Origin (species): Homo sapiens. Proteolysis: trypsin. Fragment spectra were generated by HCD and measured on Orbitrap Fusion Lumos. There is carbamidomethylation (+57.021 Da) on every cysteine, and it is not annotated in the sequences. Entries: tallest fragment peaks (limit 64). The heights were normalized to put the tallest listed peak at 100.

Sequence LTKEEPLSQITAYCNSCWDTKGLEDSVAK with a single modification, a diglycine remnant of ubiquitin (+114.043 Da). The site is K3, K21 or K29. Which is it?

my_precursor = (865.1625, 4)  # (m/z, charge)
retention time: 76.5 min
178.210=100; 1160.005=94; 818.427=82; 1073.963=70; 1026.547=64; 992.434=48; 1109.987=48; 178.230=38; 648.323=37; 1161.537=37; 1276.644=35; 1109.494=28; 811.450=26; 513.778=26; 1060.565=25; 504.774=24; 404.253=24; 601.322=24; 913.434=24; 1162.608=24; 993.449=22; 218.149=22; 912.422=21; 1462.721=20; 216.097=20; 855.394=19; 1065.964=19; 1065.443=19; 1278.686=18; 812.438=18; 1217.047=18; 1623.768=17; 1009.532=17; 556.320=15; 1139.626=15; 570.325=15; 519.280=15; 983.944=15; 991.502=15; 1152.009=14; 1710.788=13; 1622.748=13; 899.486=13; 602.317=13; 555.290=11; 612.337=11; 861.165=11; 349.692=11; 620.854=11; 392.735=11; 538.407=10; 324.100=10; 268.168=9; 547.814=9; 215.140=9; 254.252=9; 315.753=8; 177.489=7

K21 accounts for y4 at 404.253, y6 at 648.323 and y8 at 818.427, which K29 cannot do. Putting the modification on K21 matches b9 at 1026.547, y17^2 at 1073.963 and y19^2 at 1160.005; putting it on K3 does not. K21 is the modified position, so the peptide reads LTKEEPLSQITAYCNSCWDTK[+114.0429]GLEDSVAK.

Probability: 0.99
Explained peaks: 218.149 = y2, 404.253 = y4, 519.280 = y5, 648.323 = y6, 818.427 = y8, 1060.565 = y9, 1276.644 = y11, 1462.721 = y12, 1622.748 = y13, 855.394 = y14^2, 912.422 = y15^2, 992.434 = y16^2, 1073.963 = y17^2, 1109.494 = y18^2, 1160.005 = y19^2, 215.140 = b2, 601.322 = b5, 349.692 = b6^2, 811.450 = b7, 1026.547 = b9, 513.778 = b9^2, 1139.626 = b10, 570.325 = b10^2, 1065.443 = y17-NH3^2, 1009.532 = b9-NH3, 504.774 = b9-H2O^2, 612.337 = b11-NH3^2, 216.097 = internal SQ, 324.100 = internal YC, 1109.987 = y18^2 isotope